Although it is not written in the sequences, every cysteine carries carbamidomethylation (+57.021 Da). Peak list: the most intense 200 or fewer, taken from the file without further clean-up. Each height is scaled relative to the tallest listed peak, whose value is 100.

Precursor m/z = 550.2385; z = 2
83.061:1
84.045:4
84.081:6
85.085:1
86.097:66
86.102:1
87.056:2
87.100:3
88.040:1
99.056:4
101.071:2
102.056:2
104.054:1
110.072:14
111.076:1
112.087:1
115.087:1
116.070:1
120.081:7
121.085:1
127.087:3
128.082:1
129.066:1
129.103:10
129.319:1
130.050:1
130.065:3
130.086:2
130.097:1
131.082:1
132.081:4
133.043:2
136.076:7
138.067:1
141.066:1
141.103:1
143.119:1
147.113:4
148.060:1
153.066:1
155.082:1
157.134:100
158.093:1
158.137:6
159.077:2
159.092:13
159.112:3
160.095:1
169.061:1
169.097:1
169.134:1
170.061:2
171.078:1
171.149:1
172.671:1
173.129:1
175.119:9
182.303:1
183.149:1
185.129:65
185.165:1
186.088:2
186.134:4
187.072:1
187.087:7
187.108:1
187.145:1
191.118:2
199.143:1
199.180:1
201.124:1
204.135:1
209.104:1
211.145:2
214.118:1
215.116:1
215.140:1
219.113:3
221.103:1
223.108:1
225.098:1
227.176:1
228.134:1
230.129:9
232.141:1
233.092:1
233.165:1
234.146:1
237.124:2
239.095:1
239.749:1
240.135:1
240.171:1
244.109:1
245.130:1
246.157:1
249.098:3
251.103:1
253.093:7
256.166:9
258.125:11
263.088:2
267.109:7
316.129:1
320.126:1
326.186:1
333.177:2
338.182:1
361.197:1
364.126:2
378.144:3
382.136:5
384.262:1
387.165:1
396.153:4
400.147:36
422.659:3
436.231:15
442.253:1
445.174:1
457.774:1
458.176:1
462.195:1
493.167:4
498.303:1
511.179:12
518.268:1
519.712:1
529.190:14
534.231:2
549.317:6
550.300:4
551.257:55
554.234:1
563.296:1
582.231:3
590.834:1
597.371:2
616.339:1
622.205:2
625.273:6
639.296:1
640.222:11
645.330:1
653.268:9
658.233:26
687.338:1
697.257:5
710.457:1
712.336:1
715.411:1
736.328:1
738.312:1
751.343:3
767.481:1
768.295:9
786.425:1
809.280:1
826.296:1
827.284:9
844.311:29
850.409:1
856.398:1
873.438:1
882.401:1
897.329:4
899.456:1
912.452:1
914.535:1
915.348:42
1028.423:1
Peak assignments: 157.13 a2, 86.10 imm. L/I, 185.13 b2, 915.35 y7, 400.15 y3, 844.31 y6, 658.23 y5, 110.07 imm. H, 529.19 y4, 159.09 imm. W, 511.18 y4-18, 258.13 internal AW, 640.22 y5-18, 256.17 b3, 230.13 internal AW-28, 253.09 internal HD, 267.11 internal EH, 158.14 a2 iso1, 382.14 y3-18, 396.15 internal EEH, 186.13 b2 iso1, 84.05 imm. E-18, 249.10 internal EH-18, 378.14 internal EEH-18, 422.66 y6^2, 87.10 imm. L/I iso1, 582.23 internal WEEH, 102.06 imm. E, 263.09 y2, 445.17 internal WEE, 387.17 internal AWE, 160.10 imm. W iso1, 316.13 internal WE, 458.18 y7^2, 148.06 y1, 88.04 imm. D, 130.05 y1-18, 826.30 y6-18, 111.08 imm. H iso1, 225.10 internal HD-28
Best candidate: ALAWEEHDE (prob. 99%)
Modifications: none | Elemental formula: C48H66N12O18 | Error: +0.6 ppm | Measured neutral mass: 1098.462 Da

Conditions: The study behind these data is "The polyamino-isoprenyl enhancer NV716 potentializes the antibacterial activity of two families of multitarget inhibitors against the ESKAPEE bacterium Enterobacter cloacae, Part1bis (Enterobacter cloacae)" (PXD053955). The specimen is from Enterobacter cloacae. Conditions of this sample: strain: ATCC 23355; material: cell lysate; extract: streptavidin enrichment of click-labelled proteins. Proteolytic enzyme: trypsin. Data acquired on Q Exactive Plus. The software merged each recognised isotope cluster into one peak at charge 1.